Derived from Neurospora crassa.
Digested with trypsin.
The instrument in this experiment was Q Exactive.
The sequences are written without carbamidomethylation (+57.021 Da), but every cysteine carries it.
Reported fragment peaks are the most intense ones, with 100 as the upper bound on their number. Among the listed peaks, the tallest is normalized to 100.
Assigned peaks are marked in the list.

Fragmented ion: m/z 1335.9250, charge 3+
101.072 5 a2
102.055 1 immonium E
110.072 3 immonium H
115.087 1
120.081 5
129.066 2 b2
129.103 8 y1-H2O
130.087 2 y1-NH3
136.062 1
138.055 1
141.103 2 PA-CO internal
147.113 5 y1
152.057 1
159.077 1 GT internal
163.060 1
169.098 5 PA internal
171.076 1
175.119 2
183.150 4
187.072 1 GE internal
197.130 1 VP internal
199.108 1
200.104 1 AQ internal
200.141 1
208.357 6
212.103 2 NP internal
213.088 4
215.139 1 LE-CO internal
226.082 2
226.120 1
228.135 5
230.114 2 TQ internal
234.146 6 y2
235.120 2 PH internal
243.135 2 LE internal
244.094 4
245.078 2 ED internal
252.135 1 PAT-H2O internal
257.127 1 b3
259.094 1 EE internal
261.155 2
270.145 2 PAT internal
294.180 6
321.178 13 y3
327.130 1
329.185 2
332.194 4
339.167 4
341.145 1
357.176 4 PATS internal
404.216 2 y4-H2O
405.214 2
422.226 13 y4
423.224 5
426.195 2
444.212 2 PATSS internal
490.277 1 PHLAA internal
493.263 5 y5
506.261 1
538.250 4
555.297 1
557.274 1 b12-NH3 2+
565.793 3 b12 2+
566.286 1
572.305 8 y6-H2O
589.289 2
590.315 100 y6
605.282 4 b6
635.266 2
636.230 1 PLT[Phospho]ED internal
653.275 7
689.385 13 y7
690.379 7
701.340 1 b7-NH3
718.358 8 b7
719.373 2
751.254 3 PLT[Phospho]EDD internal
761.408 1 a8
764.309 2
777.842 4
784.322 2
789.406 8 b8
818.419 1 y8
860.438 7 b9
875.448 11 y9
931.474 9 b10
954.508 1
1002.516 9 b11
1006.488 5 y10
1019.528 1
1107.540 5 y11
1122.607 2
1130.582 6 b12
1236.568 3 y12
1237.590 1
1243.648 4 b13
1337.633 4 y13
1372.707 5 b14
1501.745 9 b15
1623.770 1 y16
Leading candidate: AGQNPHLAAAAQLEEPLT[Phospho]EDDMGTQTETMGEVPATSSK
P(correct): 0.65
Alternatives: AGQNPHLAAAAQLEEPLTEDDMGT[Phospho]QTETMGEVPATSSK, probability 0.30
Same sequence; the site is what is uncertain.